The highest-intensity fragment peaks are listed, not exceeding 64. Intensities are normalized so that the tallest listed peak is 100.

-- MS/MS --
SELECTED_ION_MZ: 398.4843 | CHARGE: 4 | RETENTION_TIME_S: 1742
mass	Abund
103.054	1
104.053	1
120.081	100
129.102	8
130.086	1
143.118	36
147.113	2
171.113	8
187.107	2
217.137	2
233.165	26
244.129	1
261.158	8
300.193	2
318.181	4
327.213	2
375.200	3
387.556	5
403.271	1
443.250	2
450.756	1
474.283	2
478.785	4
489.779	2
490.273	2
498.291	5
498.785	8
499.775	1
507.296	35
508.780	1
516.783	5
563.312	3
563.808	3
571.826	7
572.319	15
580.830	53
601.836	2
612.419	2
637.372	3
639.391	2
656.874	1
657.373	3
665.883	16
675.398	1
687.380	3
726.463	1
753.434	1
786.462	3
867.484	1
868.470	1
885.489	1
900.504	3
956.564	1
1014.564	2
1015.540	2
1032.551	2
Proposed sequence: FLGLFGIRPSKNNK
Chance of being right: 0.99
Elemental formula: C74H119N21O18
Matched intensity: 87%
Source protein: RNP-1 like RNA-binding protein (Amuc_0967, B2UQR4)
Precursor neutral mass: 1589.908 Da
Residues whose order the peaks leave open: F1-L2, I7-R8, P9-K11
Peak labels:
147.113  y(1) +K
375.200  y(3) +NN
687.380  y(6) +PSK
956.564  y(8) +IR
478.785  y(8)++
507.296  y(9)++ +G
580.830  y(10)++ +F
387.556  y(10)+++
637.372  y(11)++ +L
261.158  b(2) +FL
318.181  b(3) +G
665.883  b(12)++
129.102  y(1)-H2O
130.086  y(1)-NH3
244.129  y(2)-NH3
572.319  y(5)-H2O
498.291  y(9)-H2O++
498.785  y(9)-NH3++
571.826  y(10)-H2O++
656.874  b(12)-H2O++
657.373  b(12)-NH3++
233.165  a(2)
143.118  int LG-CO
171.113  int LG
327.213  int GIR
474.283  int FGIR
120.081  imm(F)

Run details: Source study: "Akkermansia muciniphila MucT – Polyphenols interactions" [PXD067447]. The sample comes from Akkermansia muciniphila ATCC BAA-835. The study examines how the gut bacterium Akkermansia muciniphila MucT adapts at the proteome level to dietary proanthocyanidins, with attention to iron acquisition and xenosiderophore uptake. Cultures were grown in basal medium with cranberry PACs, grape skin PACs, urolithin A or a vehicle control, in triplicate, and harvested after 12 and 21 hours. Conditions of this sample: strain: MucT (ATCC BAA-835); material: cells; medium: basal medium; treatment: vehicle control; time: 12 h. Proteolysis: trypsin. Fragment spectra were generated by HCD and measured on Orbitrap Exploris 480.